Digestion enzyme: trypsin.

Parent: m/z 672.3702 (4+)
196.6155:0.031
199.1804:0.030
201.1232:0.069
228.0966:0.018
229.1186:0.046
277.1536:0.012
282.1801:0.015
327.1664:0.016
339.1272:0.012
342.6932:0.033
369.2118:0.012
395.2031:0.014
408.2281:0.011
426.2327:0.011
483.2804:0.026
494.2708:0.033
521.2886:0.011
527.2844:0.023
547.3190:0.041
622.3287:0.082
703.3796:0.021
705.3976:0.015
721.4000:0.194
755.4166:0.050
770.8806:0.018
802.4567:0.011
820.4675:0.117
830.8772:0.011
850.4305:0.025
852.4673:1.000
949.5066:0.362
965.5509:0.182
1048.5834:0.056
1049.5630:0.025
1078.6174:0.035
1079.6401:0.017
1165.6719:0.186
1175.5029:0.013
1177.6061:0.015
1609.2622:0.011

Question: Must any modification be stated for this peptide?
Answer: None to report.

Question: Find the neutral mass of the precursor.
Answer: Using (m/z − 1.00728) × 4, the mass is 2685.452 Da.

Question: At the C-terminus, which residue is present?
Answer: Arginine, i.e. R.

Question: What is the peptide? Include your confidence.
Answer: TVGHVQVVEVETGSVSIIPAHTSALR
Estimated confidence: 0.99

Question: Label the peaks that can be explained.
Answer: b2 = 201.1232, VE internal = 229.1186, IPA internal = 282.1801, y6 2+ = 342.6932, b4 = 395.2031, y9 2+ = 483.2804, b5 = 494.2708, y5 = 547.3190, b6 = 622.3287, b7-H2O = 703.3796, b7 = 721.4000, y7 = 755.4166, b8-H2O = 802.4567, b8 = 820.4675, y8 = 852.4673, b9 = 949.5066, y9 = 965.5509, b10 = 1048.5834, y11 = 1165.6719, b11 = 1177.6061